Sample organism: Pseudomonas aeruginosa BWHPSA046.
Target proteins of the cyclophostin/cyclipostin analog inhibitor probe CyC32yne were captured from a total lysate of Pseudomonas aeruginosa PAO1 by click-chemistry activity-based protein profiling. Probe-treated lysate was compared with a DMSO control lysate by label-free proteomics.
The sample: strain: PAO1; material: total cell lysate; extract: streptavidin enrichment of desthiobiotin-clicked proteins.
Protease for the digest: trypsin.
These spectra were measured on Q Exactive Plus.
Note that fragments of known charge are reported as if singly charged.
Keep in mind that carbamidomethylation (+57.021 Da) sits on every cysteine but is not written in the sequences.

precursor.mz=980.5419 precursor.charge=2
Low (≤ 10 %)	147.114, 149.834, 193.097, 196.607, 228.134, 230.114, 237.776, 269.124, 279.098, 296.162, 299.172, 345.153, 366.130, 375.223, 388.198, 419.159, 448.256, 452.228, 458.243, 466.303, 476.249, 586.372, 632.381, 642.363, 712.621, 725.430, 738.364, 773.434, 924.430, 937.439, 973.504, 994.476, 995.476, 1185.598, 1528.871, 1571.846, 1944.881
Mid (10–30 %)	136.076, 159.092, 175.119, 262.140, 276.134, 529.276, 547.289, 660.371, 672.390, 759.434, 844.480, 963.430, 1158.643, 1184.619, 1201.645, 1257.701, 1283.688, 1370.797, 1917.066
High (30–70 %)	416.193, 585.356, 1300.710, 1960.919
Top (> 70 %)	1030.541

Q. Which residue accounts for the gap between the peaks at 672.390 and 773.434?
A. A gap of 101.044 fits threonine (T), residue mass 101.048.

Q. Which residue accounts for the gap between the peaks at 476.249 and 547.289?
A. gap=71.040; residue=alanine (A); residue mass=71.037

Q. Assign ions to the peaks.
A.
1030.541  y10
585.356  y5
1300.710  y12
1283.688  y12-NH3
547.289  b6
276.134  b3
660.371  b7
529.276  b6-H2O
672.390  y6
844.480  y8
1184.619  y11-NH3
1201.645  y11
262.140  y2
759.434  b8
773.434  y7
642.363  b7-H2O
1571.846  y15
476.249  b5
458.243  b5-H2O
375.223  y3
973.504  y9
147.114  y1
448.256  a5

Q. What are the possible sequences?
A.
1. AGFLSAIVK(carb)GEATSPLIDK [0.90]

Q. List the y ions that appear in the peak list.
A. y1, y2, y3, y5, y6, y7, y8, y9, y10, y11, y12 and y15.

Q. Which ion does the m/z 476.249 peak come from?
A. That's b5 at m/z 476.249, in other words the first 5 residues (AGFLS), charge 1+.

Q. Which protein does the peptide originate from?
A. Aconitate hydratase B (acnB, Q9I2V5), residues 65 to 83.

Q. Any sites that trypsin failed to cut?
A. Zero missed sites.